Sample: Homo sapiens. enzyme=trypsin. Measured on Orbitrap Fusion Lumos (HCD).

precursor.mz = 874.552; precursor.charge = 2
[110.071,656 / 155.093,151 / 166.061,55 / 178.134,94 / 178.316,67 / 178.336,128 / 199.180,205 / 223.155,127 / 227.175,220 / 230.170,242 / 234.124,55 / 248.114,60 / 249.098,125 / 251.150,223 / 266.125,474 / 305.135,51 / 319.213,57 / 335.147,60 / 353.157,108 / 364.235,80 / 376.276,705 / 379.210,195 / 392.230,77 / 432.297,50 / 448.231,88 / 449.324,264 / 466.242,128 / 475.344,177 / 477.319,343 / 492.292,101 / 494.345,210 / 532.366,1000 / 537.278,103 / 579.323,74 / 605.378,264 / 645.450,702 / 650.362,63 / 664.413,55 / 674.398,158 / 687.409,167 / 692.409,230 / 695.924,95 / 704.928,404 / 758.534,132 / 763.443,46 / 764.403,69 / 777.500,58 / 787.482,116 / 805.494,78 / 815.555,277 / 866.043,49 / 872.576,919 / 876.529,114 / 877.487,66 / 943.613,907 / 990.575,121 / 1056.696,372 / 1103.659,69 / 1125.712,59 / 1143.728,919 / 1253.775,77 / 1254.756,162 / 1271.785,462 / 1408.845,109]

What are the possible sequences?
LLIHQSLAGGIIGVK(tmt), confident

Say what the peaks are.
imm. H (110.071), a2 (199.180), internal IH-CO (223.155), b2 (227.175), tag ion (230.170), internal IH (251.150), internal HQ (266.125), internal HQS-H2O (335.147), internal HQS (353.157), internal LIH (364.235), y1 (376.276), internal IHQ (379.210), a4 (449.324), internal IHQS (466.242), y2 (475.344), b4 (477.319), internal LIHQ (492.292), y3 (532.366), b5 (605.378), y4 (645.450), a6 (664.413), b6-H2O (674.398), b6 (692.409), y12-H2O++ (695.924), y12++ (704.928), y5 (758.534), a7 (777.500), b7-H2O (787.482), b7 (805.494), y6 (815.555), precursor-NH3++ (866.043), y7 (872.576), b8 (876.529), y8 (943.613), b10 (990.575), y9 (1056.696), b11 (1103.659), y10-H2O (1125.712), y10 (1143.728), y11-H2O (1253.775), y11-NH3 (1254.756), y11 (1271.785), y12 (1408.845)

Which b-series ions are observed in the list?
b2, b4, b5, b6, b7, b8, b10 and b11.

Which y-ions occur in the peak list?
y1, y2, y3, y4, y5, y6, y7, y8, y9, y10, y11 and y12.